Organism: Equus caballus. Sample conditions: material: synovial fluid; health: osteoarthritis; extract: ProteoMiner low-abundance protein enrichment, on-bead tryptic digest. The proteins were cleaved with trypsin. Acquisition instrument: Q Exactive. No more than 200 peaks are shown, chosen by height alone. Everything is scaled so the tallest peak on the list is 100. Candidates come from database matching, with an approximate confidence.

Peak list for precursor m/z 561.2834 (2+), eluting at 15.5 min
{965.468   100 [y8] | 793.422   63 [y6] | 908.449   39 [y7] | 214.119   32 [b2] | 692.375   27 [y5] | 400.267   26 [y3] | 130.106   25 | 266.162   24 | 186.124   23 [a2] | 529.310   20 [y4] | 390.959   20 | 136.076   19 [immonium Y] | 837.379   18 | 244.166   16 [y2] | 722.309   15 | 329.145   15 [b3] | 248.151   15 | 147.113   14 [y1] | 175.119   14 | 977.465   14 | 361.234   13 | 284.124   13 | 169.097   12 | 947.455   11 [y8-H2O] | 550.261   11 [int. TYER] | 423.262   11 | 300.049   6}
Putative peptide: (+57.02)-VGDTYERPK
Assignment confidence: 80%
Alternative assignments: none